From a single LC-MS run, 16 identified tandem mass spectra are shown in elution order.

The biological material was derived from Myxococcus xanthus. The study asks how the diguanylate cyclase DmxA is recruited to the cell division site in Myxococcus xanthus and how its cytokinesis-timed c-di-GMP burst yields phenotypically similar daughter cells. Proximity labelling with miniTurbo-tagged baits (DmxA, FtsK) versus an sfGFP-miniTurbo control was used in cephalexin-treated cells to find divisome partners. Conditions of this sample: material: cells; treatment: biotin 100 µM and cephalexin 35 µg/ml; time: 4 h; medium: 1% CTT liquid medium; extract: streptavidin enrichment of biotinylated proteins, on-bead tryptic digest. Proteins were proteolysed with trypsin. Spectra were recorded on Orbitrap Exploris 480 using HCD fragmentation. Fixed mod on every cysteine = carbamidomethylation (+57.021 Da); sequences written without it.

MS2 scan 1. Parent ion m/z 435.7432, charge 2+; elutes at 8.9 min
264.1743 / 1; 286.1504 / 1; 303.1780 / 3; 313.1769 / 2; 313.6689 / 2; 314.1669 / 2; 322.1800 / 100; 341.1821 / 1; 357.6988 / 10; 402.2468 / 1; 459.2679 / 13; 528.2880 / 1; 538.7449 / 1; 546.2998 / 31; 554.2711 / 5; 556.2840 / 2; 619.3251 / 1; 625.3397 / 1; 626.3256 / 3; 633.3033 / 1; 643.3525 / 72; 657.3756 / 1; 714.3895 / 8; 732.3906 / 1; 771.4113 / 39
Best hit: VGAPSGVQR
Est. probability: 99%
Explained peaks: 286.15 y2-NH3, 303.18 y2, 313.18 y6-H2O++, 313.67 y6-NH3++, 322.18 y6++, 341.18 internal PSGV, 357.70 y7++, 402.25 y3, 459.27 y4, 528.29 y5-H2O, 546.30 y5, 625.34 y6-H2O, 626.33 y6-NH3, 643.35 y6, 714.39 y7, 771.41 y8

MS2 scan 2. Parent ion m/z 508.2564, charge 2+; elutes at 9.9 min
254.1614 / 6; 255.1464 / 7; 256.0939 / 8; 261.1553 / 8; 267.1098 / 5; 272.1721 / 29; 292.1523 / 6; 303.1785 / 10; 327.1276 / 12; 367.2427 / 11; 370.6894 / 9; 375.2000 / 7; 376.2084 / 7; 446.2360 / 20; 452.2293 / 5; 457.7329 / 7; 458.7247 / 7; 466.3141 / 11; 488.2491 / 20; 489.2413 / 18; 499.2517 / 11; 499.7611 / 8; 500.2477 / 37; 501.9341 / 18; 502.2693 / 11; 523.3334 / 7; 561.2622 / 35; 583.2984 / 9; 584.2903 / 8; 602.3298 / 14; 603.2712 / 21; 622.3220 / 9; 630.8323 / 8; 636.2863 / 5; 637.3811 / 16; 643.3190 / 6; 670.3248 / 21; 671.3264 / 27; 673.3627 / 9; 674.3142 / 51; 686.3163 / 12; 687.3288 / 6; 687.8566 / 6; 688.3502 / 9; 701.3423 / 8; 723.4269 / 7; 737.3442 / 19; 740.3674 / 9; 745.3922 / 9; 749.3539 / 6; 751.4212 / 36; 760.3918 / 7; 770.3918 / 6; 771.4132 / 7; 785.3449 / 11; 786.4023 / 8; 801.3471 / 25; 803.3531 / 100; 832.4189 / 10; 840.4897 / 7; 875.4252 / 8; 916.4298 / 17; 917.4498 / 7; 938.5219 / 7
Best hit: VLEADSEPR
Est. probability: 99%
Explained peaks: 255.15 y2-NH3, 272.17 y2, 458.72 y8++, 488.25 y4, 499.25 precursor-H2O++, 603.27 y5, 674.31 y6, 785.34 y7-H2O, 803.35 y7, 916.43 y8
Looks chimeric with: RPLVGNNVSHANNK (3+, m/z 507.27): 254.16 b2, 261.16 y2, 367.24 b3, 375.20 y3, 446.24 y4, 466.31 b4, 523.33 b5, 583.30 y5, 637.38 b6, 670.32 y6, 751.42 b7

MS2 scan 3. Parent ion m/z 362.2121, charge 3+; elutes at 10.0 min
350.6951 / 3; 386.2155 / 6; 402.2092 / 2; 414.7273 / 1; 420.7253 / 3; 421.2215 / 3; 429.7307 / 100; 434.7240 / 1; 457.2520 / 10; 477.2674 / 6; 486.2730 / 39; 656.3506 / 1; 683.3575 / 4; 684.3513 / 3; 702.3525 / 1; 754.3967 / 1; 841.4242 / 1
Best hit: ILSASRPGGAR
Est. probability: 99%
Explained peaks: 350.70 y7++, 386.22 y8++, 402.21 internal SASR, 420.73 y9-H2O++, 421.22 y9-NH3++, 429.73 y9++, 457.25 y5, 477.27 y10-H2O++, 486.27 y10++, 683.36 y7-NH3, 754.40 y8-NH3, 841.42 y9-NH3

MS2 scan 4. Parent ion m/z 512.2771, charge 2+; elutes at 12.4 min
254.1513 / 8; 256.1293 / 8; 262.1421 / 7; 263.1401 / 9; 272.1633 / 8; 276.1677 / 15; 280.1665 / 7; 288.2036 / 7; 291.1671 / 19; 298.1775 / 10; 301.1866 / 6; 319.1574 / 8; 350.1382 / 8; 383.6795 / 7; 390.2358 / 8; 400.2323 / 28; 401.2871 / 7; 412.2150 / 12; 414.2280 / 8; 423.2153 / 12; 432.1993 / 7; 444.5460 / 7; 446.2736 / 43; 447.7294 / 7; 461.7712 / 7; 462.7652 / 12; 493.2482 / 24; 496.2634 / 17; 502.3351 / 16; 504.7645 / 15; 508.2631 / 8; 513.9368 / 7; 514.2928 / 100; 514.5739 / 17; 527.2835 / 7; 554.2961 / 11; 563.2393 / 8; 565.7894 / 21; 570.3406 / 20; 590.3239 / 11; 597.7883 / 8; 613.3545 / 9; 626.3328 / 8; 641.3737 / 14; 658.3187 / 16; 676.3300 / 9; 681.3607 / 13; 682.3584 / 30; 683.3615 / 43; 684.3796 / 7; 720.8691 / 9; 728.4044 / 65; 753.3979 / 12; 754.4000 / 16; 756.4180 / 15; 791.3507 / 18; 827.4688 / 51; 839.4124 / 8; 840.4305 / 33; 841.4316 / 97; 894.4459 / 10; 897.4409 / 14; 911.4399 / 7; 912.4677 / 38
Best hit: LASAGAYVSGK
Est. probability: 90%
Explained peaks: 254.15 b3-H2O, 272.16 b3, 291.17 y3, 390.24 y4, 681.36 y7, 839.41 y9

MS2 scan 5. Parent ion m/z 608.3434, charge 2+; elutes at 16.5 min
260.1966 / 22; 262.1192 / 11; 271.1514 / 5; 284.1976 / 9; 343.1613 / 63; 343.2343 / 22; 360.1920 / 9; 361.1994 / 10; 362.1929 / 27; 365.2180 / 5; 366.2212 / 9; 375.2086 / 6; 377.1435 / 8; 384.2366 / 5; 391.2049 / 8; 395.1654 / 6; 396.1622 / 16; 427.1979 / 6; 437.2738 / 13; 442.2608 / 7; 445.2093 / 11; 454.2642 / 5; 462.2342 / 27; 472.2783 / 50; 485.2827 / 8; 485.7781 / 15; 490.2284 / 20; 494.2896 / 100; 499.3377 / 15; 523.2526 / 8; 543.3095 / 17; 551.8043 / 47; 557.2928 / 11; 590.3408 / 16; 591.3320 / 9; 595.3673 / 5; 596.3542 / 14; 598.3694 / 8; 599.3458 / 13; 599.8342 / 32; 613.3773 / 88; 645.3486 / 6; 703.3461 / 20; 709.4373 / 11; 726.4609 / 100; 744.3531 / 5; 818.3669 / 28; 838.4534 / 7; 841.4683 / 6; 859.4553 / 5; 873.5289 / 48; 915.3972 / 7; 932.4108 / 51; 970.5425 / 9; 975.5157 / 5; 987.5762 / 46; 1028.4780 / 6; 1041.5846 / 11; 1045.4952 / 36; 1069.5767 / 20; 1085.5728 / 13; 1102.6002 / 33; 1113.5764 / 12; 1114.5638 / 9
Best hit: LDNFINRPVK
Est. probability: 99%
Explained peaks: 262.12 internal NF, 271.15 internal NR, 343.16 b3, 343.23 y3, 377.14 internal DNF, 384.24 internal INR, 437.27 y7++, 462.23 a4, 485.78 y8-NH3++, 490.23 b4, 494.29 y8++, 499.34 y4, 551.80 y9++, 596.35 y5-NH3, 599.35 precursor-H2O++, 599.83 precursor-NH3++, 613.38 y5, 709.44 y6-NH3, 726.46 y6, 873.53 y7, 970.54 y8-NH3, 987.58 y8, 1041.58 a9, 1069.58 b9, 1085.57 y9-NH3, 1102.60 y9

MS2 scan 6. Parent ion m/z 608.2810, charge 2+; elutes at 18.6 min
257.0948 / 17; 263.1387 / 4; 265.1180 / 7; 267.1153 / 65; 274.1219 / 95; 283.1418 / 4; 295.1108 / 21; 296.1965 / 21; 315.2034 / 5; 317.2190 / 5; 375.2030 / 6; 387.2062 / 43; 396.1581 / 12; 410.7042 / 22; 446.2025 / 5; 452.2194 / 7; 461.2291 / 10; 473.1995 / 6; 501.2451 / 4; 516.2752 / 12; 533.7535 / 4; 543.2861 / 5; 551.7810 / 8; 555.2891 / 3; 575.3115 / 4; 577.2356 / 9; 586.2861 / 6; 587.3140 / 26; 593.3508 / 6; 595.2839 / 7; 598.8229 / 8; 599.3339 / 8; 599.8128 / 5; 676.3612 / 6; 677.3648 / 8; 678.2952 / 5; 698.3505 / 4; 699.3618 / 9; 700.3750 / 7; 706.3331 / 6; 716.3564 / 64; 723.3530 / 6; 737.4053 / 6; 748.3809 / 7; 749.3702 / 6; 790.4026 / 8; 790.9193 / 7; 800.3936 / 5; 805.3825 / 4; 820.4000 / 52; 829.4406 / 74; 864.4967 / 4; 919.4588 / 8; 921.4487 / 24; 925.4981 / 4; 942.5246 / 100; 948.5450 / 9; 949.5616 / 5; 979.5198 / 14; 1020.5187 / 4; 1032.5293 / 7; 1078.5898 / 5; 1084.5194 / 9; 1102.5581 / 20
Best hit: MYTPQGYMPK
Est. probability: 99%
Explained peaks: 267.12 a2, 283.14 internal PQG, 295.11 b2, 375.20 y3, 396.16 b3, 410.70 y7++, 446.20 internal PQGY, 452.22 y8-H2O++, 461.23 y8++, 533.75 y9-H2O++, 595.28 y5, 678.30 b6, 706.33 y6-NH3, 723.35 y6, 820.40 y7, 921.45 y8, 1084.52 y9
Looks chimeric with: ICLIEASNAPK (2+, m/z 608.32): 274.12 b2, 315.20 y3, 387.21 b3, 516.28 y5, 587.31 y6, 716.36 y7, 829.44 y8, 942.52 y9, 1102.56 y10

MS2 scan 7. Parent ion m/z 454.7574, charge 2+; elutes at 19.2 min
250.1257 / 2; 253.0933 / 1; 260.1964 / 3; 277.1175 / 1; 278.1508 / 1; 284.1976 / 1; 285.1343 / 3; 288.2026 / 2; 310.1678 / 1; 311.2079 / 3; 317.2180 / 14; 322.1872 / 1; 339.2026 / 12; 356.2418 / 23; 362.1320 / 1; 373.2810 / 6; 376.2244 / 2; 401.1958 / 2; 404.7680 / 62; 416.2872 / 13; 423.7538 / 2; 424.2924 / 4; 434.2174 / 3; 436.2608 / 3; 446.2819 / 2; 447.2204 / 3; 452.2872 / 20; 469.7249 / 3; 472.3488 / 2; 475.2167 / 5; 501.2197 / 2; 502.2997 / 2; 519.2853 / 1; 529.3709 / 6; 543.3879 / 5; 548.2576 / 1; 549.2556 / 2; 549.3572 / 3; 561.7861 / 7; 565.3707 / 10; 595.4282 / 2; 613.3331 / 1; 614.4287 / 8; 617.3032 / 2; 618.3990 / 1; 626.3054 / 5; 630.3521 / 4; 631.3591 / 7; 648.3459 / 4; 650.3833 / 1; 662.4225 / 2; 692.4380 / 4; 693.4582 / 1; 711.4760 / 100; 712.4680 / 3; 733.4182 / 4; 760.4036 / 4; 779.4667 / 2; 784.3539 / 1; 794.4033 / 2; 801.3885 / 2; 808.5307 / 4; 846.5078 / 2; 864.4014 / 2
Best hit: ESYLVIGK
Est. probability: 90%
Explained peaks: 317.22 y3, 362.13 b3-H2O, 416.29 y4, 475.22 b4-H2O, 529.37 y5, 692.44 y6, 779.47 y7
Looks chimeric with: TPPAAVLIK (2+, m/z 455.29): 260.20 y2, 373.28 y3, 472.35 y4, 543.39 y5, 650.38 b7, 711.48 y7, 808.53 y8

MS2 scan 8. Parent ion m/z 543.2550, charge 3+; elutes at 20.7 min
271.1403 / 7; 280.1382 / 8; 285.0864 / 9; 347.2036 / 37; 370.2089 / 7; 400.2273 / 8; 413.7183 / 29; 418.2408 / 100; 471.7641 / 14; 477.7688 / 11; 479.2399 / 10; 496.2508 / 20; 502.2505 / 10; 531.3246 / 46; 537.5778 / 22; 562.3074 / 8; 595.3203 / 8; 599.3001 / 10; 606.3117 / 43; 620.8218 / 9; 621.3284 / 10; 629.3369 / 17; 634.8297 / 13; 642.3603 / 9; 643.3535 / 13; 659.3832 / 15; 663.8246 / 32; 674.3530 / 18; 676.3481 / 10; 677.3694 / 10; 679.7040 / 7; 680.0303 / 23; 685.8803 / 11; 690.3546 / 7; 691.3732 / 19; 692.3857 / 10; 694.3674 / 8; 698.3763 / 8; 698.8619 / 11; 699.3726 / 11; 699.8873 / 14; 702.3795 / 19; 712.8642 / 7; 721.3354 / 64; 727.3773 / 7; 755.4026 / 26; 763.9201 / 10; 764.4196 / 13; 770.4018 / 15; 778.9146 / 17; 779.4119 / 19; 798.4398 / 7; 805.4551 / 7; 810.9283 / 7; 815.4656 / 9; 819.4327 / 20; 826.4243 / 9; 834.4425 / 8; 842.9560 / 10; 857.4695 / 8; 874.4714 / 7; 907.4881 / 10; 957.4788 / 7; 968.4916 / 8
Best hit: WDDSRPEFVSAYR
Est. probability: 99%
Explained peaks: 496.25 y4, 537.58 precursor-NH3+++, 595.32 y5, 606.31 y10++, 663.82 y11++, 721.34 y12++, 968.49 y8
Looks chimeric with: LQIEKDALARNEQQLATAR (4+, m/z 542.80): 347.20 y3, 418.24 y4, 531.32 y5, 659.38 y6, 798.44 b7

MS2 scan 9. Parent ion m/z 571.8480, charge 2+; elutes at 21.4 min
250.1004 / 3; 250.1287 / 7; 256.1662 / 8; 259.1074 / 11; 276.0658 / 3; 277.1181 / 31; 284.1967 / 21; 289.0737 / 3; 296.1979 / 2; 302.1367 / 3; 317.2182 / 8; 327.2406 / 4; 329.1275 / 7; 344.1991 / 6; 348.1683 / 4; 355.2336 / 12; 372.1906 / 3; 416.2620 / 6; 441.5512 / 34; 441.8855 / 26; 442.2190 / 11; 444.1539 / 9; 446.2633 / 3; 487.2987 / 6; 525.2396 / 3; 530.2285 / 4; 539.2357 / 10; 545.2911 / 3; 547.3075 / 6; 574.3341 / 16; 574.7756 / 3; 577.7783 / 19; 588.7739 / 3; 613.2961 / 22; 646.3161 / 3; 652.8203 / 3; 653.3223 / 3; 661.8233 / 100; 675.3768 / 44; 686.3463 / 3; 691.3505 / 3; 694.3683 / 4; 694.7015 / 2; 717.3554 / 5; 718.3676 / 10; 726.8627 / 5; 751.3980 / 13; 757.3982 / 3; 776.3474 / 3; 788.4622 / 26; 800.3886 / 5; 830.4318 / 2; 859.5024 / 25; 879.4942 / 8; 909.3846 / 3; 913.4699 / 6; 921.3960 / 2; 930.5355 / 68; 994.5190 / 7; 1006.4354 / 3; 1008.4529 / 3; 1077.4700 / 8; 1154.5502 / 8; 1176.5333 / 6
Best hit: VIAALTSAGIAR
Est. probability: 99%
Explained peaks: 256.17 internal IAA, 284.20 b3, 327.24 a4, 355.23 b4, 416.26 y4, 487.30 y5, 574.33 y6, 675.38 y7, 788.46 y8, 859.50 y9, 930.54 y10

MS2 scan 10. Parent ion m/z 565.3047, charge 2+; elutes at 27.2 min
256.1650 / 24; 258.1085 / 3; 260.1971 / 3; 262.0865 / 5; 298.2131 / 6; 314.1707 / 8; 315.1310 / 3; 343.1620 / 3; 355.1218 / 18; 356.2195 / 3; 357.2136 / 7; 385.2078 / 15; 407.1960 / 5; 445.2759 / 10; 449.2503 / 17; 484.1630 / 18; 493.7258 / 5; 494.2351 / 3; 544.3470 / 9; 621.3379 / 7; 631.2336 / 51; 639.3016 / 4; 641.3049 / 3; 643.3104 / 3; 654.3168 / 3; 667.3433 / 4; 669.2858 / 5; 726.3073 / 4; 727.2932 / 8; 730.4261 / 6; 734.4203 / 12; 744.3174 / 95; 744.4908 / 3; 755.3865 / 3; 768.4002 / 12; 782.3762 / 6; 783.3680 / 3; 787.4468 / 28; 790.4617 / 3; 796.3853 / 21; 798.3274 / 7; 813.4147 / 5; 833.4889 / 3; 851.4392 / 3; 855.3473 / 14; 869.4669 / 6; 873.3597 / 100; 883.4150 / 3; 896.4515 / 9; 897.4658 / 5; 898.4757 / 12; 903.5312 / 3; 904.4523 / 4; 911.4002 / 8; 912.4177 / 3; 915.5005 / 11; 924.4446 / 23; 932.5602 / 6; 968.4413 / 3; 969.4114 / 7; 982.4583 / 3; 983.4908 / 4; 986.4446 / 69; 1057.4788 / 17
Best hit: DVQGWVNALK
Est. probability: 90%
Explained peaks: 260.20 y2, 343.16 b3, 445.28 y4, 544.35 y5, 730.43 y6, 787.45 y7, 898.48 y8-NH3, 915.50 y8, 983.49 b9

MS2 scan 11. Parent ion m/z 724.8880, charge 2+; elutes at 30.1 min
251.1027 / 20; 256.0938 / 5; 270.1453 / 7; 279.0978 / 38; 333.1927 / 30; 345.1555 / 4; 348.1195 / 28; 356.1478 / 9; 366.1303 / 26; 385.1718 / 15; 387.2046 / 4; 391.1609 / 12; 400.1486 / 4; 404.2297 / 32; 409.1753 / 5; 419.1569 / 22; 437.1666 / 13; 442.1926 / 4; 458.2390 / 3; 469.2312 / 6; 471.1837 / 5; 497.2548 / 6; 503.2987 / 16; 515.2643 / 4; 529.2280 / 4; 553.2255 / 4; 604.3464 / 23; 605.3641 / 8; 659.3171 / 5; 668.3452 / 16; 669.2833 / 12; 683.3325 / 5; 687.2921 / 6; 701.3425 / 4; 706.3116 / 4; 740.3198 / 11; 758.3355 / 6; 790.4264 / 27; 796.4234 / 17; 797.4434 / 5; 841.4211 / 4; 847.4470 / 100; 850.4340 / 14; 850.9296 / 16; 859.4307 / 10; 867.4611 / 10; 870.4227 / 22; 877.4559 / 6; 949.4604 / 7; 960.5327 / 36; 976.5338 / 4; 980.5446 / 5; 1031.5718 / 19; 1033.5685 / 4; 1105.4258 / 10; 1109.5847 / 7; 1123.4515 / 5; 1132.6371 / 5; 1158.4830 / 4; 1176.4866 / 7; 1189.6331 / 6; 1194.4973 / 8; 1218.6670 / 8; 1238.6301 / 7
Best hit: LPEELAPYFIEK
Est. probability: 90%
Explained peaks: 469.23 b4, 668.35 y11++, 796.42 y6, 850.43 y7-NH3, 867.46 y7, 980.54 y8, 1109.58 y9, 1238.63 y10

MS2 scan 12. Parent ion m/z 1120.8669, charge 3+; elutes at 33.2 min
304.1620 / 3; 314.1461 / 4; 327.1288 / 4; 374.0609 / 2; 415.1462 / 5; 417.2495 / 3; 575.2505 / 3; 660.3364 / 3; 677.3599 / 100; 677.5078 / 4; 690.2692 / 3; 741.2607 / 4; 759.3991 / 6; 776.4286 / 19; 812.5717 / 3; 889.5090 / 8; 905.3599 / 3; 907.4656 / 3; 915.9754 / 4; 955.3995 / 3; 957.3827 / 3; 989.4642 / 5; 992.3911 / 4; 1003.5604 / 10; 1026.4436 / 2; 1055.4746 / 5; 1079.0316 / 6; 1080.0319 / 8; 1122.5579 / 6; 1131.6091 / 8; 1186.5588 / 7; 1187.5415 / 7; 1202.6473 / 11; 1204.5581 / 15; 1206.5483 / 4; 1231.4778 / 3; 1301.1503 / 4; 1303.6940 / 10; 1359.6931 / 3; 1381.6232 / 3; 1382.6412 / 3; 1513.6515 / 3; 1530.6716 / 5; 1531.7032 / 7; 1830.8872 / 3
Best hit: LVSPSFQDDGGTPNDPSDDLTAQNLVPYLER
Est. probability: 90%
Explained peaks: 304.16 y2, 314.15 internal AQN, 327.13 internal PND, 415.15 internal DPSD, 417.25 y3, 660.34 y5-NH3, 677.36 y5, 690.27 internal PSFQDD, 759.40 b7, 776.43 y6, 889.51 y7, 907.47 y16-NH3++, 915.98 y16++, 989.46 b9, 1003.56 y8, 1079.03 y19++, 1131.61 y9, 1186.56 y22++, 1187.54 b12-NH3, 1202.65 y10, 1204.56 b12, 1303.69 y11, 1513.65 b15-NH3, 1530.67 b15, 1830.89 y16

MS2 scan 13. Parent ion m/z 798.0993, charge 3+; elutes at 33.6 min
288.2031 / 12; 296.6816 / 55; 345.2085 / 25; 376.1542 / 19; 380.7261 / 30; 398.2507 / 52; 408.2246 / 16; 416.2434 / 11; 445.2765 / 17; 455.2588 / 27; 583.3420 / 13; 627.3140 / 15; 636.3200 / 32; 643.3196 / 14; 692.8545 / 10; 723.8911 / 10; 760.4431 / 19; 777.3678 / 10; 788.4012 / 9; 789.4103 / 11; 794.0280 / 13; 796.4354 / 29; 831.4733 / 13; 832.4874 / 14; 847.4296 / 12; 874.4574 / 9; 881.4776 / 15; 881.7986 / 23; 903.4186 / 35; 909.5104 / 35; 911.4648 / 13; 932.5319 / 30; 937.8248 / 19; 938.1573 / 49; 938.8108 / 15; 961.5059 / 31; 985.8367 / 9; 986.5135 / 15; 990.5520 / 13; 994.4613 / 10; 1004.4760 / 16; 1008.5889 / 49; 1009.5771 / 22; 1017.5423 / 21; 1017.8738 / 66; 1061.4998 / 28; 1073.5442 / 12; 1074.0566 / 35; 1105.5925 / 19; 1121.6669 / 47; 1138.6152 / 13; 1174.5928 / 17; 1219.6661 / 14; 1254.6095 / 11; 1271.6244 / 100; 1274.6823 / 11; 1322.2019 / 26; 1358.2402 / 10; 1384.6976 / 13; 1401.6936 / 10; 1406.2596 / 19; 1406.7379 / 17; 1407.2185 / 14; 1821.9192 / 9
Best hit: KGPLGSAGQLVIPIGTPMEEIER
Est. probability: 90%
Explained peaks: 455.26 b10++, 627.31 y11-H2O++, 636.32 y11++, 692.85 y12++, 796.44 b9, 903.42 y7, 909.51 b10, 961.51 y18-H2O++, 1004.48 y8, 1008.59 b11, 1061.50 y9, 1121.67 b12, 1174.59 y10, 1254.61 y11-NH3, 1271.62 y11, 1384.70 y12

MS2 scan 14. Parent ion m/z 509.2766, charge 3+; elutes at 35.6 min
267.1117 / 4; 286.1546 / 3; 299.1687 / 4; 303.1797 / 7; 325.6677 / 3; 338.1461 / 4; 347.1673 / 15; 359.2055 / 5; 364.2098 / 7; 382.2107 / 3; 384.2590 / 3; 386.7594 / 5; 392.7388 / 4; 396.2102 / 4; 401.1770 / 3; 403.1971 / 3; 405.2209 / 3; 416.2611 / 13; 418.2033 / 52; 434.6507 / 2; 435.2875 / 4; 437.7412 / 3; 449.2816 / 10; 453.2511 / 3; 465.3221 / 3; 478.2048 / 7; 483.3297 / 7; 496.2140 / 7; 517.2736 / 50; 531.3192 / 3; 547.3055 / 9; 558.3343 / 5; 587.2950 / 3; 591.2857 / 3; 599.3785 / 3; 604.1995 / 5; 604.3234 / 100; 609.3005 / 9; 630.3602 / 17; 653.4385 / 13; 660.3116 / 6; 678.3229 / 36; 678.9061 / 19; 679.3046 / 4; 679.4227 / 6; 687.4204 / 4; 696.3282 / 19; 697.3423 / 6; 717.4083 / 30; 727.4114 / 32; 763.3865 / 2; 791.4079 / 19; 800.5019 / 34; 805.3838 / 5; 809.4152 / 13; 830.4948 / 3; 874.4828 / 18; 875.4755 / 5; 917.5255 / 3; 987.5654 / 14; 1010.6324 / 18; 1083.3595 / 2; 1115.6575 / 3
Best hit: EHASALSLLGMLQR
Est. probability: 99%
Explained peaks: 267.11 b2, 286.15 y2-NH3, 303.18 y2, 338.15 b3, 359.21 y6++, 396.21 b8-H2O++, 416.26 y3, 478.20 b5-H2O, 496.21 b5, 547.31 y4, 587.30 y5-NH3, 591.29 b6-H2O, 604.32 y5, 609.30 b6, 630.36 y12++, 678.32 b7-H2O, 696.33 b7, 717.41 y6, 791.41 b8-H2O, 809.42 b8, 830.49 y7, 917.53 y8
Looks chimeric with: GLGALKIFPLVAGDR (3+, m/z 509.64): 347.17 y3, 418.20 y4, 517.27 y5, 653.44 b7, 727.41 y7, 800.50 b8, 874.48 y8, 987.57 y9, 1115.66 y10

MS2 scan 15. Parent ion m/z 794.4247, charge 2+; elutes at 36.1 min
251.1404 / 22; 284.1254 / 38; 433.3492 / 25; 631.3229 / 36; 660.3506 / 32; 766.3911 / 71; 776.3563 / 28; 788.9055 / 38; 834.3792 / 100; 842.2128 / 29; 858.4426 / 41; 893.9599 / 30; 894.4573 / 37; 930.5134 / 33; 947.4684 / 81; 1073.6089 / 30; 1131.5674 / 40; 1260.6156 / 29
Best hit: TLLEALIACEAVER
Est. probability: 90%
Explained peaks: 834.38 y7, 947.47 y8, 1131.57 y10, 1260.62 y11

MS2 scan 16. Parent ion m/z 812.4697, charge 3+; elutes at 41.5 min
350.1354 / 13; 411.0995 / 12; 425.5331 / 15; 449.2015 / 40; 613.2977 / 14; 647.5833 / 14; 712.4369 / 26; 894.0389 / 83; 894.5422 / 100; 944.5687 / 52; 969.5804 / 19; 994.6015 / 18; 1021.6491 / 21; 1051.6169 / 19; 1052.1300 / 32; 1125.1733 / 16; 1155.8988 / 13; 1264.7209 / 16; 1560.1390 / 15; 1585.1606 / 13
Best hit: VSFDVTPALLKENPLVEVVLPR
Est. probability: 90%
Explained peaks: 350.14 internal SFD, 449.20 b4, 712.44 y6, 894.04 y16++, 894.54 y16++ isotope, 944.57 y17++, 1021.65 y9, 1051.62 y19++, 1264.72 y11